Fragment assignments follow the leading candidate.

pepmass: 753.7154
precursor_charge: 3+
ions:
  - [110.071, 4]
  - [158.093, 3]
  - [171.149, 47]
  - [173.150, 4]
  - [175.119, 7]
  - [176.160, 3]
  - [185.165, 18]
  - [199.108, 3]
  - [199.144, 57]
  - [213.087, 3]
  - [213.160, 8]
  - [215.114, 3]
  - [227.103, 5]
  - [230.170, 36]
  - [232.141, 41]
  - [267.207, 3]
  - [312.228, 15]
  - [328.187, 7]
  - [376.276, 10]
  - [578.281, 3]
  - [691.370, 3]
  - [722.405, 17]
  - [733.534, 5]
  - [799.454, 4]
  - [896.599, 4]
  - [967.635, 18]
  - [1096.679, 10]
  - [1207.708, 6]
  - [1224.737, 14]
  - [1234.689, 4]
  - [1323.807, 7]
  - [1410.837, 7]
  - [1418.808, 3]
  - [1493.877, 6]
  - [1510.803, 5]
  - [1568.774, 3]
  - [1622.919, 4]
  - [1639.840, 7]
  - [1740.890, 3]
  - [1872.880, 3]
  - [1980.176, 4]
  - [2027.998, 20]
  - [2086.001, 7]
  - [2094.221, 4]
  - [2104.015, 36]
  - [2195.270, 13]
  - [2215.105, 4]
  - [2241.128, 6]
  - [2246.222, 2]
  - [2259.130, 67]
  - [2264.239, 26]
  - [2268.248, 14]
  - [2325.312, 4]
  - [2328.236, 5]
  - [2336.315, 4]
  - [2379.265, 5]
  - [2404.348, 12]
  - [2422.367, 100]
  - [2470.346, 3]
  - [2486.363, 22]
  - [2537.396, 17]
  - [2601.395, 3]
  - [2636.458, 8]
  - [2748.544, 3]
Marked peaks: y1-NH3 at 158.09 | y1 at 175.12 | y2-NH3 at 215.11 | whole tag at 230.17 | y2 at 232.14 | b3 at 578.28 | b4 at 691.37 | b7 at 1234.69 | b9 at 1510.80 | y12 at 1568.77 | b10 at 1639.84 | b11 at 1740.89 | b14 at 2028.00 | precursor at 2259.13
Top candidate: [+229.1629]-SC[+57.0215]TLGEK[+229.1629]FEETTADGR, probability 0.90
Mods: a TMT 6/10/11-plex tag on the N-terminus, carbamidomethylation on C2 and a TMT 6/10/11-plex tag on K7
Monoisotopic mass: 2258.1255 Da
Share of listed intensity explained: 26%
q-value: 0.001
Species: Homo sapiens
Stretches of unproven order: S1-T3, G5-K7, F8-E9, T12-D14

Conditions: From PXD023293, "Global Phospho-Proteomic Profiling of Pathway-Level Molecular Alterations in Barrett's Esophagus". The material is from Homo sapiens. The proteins underwent trypsin digestion. Instrument used: Q Exactive HF-X. Fragment peaks have been charge-reduced to 1+ wherever their charge could be determined.